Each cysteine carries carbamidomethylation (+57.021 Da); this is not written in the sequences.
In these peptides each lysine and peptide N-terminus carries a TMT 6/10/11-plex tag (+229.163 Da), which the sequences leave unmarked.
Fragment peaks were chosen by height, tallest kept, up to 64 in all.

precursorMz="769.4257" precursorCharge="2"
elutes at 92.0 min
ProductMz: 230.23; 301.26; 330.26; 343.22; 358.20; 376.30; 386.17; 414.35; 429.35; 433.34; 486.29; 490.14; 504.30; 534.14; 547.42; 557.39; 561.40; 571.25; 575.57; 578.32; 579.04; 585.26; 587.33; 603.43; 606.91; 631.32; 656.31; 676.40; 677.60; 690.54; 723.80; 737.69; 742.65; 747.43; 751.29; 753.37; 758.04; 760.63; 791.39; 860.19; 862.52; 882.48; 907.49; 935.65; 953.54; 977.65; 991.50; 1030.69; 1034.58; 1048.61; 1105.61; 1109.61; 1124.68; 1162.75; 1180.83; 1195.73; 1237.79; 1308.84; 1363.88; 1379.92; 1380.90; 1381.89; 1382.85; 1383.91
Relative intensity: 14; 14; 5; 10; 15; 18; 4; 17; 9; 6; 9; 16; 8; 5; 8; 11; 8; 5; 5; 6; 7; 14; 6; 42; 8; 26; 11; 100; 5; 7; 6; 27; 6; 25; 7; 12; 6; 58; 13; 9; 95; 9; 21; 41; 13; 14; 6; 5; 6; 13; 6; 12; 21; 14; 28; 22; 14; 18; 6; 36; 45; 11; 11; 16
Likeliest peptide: LFGEACPTGK
Chance of being right: 99%
Theoretical neutral mass: 1536.8376 Da
Cleavages seen: 8 of 9
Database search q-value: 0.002
From protein: D-serine dehydratase (PAPYR_1304, A0ABQ8UX33)
Position in protein: 21-30
Species: Paratrimastix pyriformis
Measured neutral mass: 1536.837 Da
Order not shown by the fragments: P7-T8
Assigned peaks:
b1+ 343.22
y1-H2O+ 358.20
y1+ 376.30
y2+ 433.34
b3+ 547.42
y4+ 631.32
b4+ 676.40
b4+ M+1 677.60
b5+ 747.43
precursor-H2O++ 760.63
y5+ 791.39
y6+ 862.52
b6+ 907.49
y7+ 991.50
y8-H2O+ 1030.69
y8+ 1048.61
b8+ 1105.61
b9+ 1162.75
y9+ 1195.73

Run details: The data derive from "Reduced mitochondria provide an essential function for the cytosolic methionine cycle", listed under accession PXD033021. In terms of species, the sample is from Paratrimastix pyriformis. Recorded for this sample: material: cells; tmt channels: differential centrifugation subcellular fractions (LOPIT). Protein cleavage by trypsin. Instrument: Orbitrap Fusion, CID. Fragment masses are of low resolution, good to about 0.5 m/z.